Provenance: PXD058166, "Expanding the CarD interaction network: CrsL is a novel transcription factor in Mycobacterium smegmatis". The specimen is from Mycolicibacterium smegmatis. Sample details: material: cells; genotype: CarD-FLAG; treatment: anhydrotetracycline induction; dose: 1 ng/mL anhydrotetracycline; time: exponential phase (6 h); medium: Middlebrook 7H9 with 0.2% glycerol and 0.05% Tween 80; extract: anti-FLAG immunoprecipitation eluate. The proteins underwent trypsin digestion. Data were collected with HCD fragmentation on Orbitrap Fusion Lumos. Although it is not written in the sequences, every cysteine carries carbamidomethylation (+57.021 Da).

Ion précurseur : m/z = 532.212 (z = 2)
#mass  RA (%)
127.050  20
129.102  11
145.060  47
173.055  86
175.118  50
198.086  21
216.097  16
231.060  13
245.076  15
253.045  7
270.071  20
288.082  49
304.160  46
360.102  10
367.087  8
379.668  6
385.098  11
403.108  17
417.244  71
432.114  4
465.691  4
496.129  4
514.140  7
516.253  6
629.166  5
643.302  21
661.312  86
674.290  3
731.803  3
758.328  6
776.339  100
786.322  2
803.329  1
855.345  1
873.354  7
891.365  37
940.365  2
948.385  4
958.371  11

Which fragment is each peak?
  175.118 y1+
  304.160 y2+
  417.244 y3+
  661.312 y5+
  776.339 y6+
  891.365 y7+
  948.385 y8+
  173.055 b2+
  288.082 b3+
  403.108 b4+
  643.302 y5-H2O+
  758.328 y6-H2O+
  379.668 y6-H2O++
  873.354 y7-H2O+
  465.691 y8-H2O++
  270.071 b3-H2O+
  385.098 b4-H2O+
  514.140 b5-H2O+
  629.166 b6-H2O+
  145.060 a2+
  231.060 DD internal
  245.076 DE internal
  360.102 DDE internal

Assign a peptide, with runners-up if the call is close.
DGDDEDLER, probability 99%

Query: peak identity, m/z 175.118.
The signal at m/z 175.118 corresponds to y1+, namely the last residue (R), charge 1+.

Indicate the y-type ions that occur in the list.
y1, y2, y3, y5, y6, y7 and y8.